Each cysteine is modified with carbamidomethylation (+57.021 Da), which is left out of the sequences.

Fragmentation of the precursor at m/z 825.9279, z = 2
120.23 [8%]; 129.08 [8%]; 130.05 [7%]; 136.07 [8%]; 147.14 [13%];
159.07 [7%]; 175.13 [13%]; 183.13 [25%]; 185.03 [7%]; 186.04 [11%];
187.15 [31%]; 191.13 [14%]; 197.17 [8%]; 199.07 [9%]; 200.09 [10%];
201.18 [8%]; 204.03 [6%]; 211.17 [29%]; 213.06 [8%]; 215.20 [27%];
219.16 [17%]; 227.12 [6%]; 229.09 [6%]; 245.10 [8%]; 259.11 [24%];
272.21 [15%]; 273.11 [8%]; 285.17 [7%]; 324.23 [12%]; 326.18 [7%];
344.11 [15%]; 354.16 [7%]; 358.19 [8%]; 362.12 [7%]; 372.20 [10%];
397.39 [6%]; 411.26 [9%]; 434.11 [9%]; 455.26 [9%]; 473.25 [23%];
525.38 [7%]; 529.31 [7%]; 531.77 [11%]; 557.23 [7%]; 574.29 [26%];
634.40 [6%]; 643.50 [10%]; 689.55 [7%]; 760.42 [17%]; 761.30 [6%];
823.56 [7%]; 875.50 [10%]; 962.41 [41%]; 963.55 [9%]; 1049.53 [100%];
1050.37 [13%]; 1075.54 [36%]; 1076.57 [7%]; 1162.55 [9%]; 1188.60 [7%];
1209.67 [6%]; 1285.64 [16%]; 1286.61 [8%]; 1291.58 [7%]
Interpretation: FAFPLLSDADGTVAAR
Estimated confidence: near certain, 99%
Elemental formula: C75H115N19O23
Precursor error: -0.0 ppm
Share of listed intensity explained: 43%
Bond coverage: 9 of 15
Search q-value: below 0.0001
From protein: thioredoxin-dependent peroxiredoxin (MSMEG_3216, A0QX92)
Taxon: Mycolicibacterium smegmatis
Order not shown by the fragments: F1-A2, A9-D10, G11-A15
Peak labels:
120.23 [8%] "?"; 129.08 [8%] "?"; 130.05 [7%] "?"; 136.07 [8%] "?"; 147.14 [13%] "?";
159.07 [7%] "?"; 175.13 [13%] "y(1)"; 183.13 [25%] "?"; 185.03 [7%] "?"; 186.04 [11%] "?";
187.15 [31%] "?"; 191.13 [14%] "a(2)"; 197.17 [8%] "?"; 199.07 [9%] "?"; 200.09 [10%] "?";
201.18 [8%] "?"; 204.03 [6%] "?"; 211.17 [29%] "?"; 213.06 [8%] "?"; 215.20 [27%] "?";
219.16 [17%] "b(2)"; 227.12 [6%] "?"; 229.09 [6%] "y(2)-NH3"; 245.10 [8%] "?"; 259.11 [24%] "?";
272.21 [15%] "?"; 273.11 [8%] "?"; 285.17 [7%] "?"; 324.23 [12%] "?"; 326.18 [7%] "?";
344.11 [15%] "?"; 354.16 [7%] "?"; 358.19 [8%] "?"; 362.12 [7%] "?"; 372.20 [10%] "?";
397.39 [6%] "?"; 411.26 [9%] "?"; 434.11 [9%] "?"; 455.26 [9%] "?"; 473.25 [23%] "?";
525.38 [7%] "?"; 529.31 [7%] "y(11)-H2O²⁺"; 531.77 [11%] "?"; 557.23 [7%] "y(6)-NH3"; 574.29 [26%] "y(6)";
634.40 [6%] "y(13)-H2O²⁺"; 643.50 [10%] "y(13)²⁺"; 689.55 [7%] "?"; 760.42 [17%] "y(8)"; 761.30 [6%] "y(8) isotope";
823.56 [7%] "?"; 875.50 [10%] "y(9)"; 962.41 [41%] "y(10)"; 963.55 [9%] "y(10) isotope"; 1049.53 [100%] "a(10)";
1050.37 [13%] "?"; 1075.54 [36%] "y(11)"; 1076.57 [7%] "y(11) isotope"; 1162.55 [9%] "?"; 1188.60 [7%] "y(12)";
1209.67 [6%] "?"; 1285.64 [16%] "y(13)"; 1286.61 [8%] "y(13) isotope"; 1291.58 [7%] "?"

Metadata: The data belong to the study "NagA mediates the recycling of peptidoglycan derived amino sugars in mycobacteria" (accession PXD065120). The sample derives from Mycolicibacterium smegmatis. Recorded for this sample: material: whole cells; medium: Middlebrook 7H9; time: mid-exponential phase (OD600 0.8); genotype: nagA deletion mutant. Enzymatic digestion was performed using trypsin. Acquired on Orbitrap Fusion. Expect fragment mass errors of up to 0.5 m/z.